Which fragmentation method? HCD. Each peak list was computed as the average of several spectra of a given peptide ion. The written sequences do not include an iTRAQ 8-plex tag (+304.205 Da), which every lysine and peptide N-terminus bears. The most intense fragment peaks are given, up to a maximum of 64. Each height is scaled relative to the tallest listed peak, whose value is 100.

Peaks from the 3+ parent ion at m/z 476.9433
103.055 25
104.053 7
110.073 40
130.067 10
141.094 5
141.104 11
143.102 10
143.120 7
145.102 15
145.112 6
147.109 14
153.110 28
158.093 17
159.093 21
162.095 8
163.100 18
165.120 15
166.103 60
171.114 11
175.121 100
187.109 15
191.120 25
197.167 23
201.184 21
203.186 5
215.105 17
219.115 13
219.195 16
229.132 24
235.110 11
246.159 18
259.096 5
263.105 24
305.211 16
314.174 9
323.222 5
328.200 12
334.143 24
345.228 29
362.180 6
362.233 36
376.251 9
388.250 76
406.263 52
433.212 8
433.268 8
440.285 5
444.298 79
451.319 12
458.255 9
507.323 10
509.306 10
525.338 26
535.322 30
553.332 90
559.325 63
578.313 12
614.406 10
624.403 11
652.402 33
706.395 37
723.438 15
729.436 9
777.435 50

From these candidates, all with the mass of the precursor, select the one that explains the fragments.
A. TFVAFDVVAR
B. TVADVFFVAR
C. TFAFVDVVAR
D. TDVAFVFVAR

Answer: A, TFVAFDVVAR. Tally of matched b and y ions: 11 for A, 4 for B, 7 for C and 4 for D.

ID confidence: very high
Identified fragments: {"175.121": "y1", "553.332": "b2", "444.298": "y4", "559.325": "y5", "406.263": "b1", "777.435": "y7", "706.395": "y6", "652.402": "b3", "535.322": "b2-H2O", "345.228": "y3", "525.338": "a2", "191.120": "internal AF-CO", "334.143": "internal AFD", "229.132": "y2-NH3", "263.105": "internal FD", "246.159": "y2", "158.093": "y1-NH3", "215.105": "internal DV", "305.211": "whole tag", "723.438": "b4", "187.109": "internal DV-CO", "219.115": "internal AF", "328.200": "y3-NH3", "235.110": "internal FD-CO", "624.403": "a3", "171.114": "internal VA", "314.174": "internal DVV", "433.212": "internal VAFD", "143.120": "internal VA-CO", "362.180": "internal FDV"}